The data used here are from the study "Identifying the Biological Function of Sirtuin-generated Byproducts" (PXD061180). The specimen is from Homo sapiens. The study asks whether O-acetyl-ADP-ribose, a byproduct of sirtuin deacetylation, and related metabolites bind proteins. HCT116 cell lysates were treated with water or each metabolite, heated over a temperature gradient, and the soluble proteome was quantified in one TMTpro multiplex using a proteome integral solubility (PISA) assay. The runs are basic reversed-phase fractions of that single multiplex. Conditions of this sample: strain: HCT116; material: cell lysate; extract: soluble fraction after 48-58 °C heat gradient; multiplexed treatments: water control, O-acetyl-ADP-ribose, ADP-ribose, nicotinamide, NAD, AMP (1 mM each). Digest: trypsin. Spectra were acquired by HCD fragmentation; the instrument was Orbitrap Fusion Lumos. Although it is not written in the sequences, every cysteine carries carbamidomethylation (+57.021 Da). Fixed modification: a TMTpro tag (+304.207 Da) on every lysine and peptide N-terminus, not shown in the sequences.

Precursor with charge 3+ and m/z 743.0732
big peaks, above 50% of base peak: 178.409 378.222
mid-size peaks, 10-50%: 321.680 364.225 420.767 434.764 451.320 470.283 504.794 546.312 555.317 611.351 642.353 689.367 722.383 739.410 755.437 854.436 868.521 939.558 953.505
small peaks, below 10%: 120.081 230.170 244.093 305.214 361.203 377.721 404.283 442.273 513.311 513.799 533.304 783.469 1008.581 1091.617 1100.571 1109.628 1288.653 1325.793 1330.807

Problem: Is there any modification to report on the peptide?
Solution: No modification to report.

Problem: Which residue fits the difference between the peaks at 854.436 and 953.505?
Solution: The observed gap, 99.069, agrees with the residue mass of valine (V), 99.068.

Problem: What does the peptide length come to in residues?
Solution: The peptide has 14 residues.

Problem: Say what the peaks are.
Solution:
451.320  y1
611.351  y2
739.410  y3
854.436  y4
953.505  y5
1100.571  y6
1288.653  y8
442.273  b1
513.311  b2
642.353  b3
321.680  b3²⁺
755.437  b4
378.222  b4²⁺
868.521  b5
434.764  b5²⁺
939.558  b6
470.283  b6²⁺
513.799  b7²⁺
722.383  y3-NH3
1008.581  b7-H2O
504.794  b7-H2O²⁺
1109.628  b8-H2O
555.317  b8-H2O²⁺
244.093  internal DQ
120.081  Imm-F
305.214  intact tag

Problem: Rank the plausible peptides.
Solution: HAELIASTFVDQCK
Match confidence: very high, 99%

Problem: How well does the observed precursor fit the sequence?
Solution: Using the theoretical m/z of 743.0727, one obtains an error of +0.6 ppm.